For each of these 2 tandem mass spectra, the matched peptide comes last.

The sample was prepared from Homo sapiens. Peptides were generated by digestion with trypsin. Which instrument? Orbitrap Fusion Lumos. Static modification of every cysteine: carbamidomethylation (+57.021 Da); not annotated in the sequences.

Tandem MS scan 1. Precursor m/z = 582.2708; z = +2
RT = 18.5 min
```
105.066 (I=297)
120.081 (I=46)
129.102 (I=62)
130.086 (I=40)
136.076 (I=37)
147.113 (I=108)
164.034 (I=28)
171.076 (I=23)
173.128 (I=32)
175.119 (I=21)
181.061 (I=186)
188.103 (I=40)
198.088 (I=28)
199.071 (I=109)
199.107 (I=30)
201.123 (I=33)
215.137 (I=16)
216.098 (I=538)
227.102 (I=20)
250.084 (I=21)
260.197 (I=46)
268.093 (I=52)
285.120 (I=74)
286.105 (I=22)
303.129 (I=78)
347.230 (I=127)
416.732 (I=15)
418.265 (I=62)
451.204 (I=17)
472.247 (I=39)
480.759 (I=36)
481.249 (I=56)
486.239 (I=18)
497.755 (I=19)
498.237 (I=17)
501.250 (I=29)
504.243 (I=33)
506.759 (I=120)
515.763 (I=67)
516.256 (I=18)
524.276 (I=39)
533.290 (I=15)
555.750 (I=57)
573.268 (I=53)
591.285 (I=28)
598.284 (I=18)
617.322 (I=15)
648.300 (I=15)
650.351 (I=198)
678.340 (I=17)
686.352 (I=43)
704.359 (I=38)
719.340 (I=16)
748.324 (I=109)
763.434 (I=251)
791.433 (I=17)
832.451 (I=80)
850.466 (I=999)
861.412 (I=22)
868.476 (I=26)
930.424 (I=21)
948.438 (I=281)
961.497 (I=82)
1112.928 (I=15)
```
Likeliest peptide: SQSLS[Phospho]YASLK - 99%
Peak annotations: 129.102 -> y1-H2O, 130.086 -> y1-NH3, 136.076 -> imm Y, 147.113 -> y1, 173.128 -> int. SL-CO, 188.103 -> a2, 198.088 -> b2-H2O, 199.071 -> b2-NH3, 201.123 -> int. SL, 216.098 -> b2, 260.197 -> y2, 285.120 -> b3-H2O, 286.105 -> b3-NH3, 303.129 -> b3, 347.230 -> y3, 418.265 -> y4, 573.268 -> precursor-H2O++, 648.300 -> b6-H3PO4, 650.351 -> y6-H3PO4, 719.340 -> b7-H3PO4, 748.324 -> y6, 763.434 -> y7-H3PO4, 850.466 -> y8-H3PO4, 861.412 -> y7, 930.424 -> y8-H2O, 948.438 -> y8

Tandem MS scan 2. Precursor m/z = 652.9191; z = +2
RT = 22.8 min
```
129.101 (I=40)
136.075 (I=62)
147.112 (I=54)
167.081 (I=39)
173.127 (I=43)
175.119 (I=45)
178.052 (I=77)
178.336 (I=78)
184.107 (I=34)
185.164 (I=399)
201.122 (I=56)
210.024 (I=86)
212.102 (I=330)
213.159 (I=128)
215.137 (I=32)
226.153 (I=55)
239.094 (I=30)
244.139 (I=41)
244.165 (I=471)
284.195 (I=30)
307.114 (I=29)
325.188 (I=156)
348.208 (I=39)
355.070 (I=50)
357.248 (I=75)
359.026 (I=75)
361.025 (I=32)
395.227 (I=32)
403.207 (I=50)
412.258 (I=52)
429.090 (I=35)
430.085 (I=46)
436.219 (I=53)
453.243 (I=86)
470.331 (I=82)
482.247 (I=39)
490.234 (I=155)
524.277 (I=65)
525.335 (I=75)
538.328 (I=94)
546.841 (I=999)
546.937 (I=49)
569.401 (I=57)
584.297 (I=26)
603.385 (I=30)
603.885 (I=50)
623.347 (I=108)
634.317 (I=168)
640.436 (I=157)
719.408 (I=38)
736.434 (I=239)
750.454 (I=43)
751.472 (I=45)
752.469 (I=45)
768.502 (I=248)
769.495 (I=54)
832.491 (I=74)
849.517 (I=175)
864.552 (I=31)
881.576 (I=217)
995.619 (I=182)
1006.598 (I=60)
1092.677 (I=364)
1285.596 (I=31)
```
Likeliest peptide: VLPNIQAVLLPK - 99%
Peak annotations: 129.101 -> y1-H2O, 147.112 -> y1, 184.107 -> int. PN-CO, 185.164 -> a2, 212.102 -> int. PN, 213.159 -> b2, 226.153 -> y2-H2O, 244.165 -> y2, 284.195 -> int. AVL, 325.188 -> int. LPN, 357.248 -> y3, 453.243 -> int. PNIQ, 470.331 -> y4, 524.277 -> int. PNIQA, 538.328 -> y10-NH3++, 546.841 -> y10++, 569.401 -> y5, 603.385 -> y11++, 623.347 -> int. PNIQAV, 640.436 -> y6, 719.408 -> b7-NH3, 736.434 -> b7, 751.472 -> y7-NH3, 768.502 -> y7, 864.552 -> y8-NH3, 881.576 -> y8, 995.619 -> y9, 1092.677 -> y10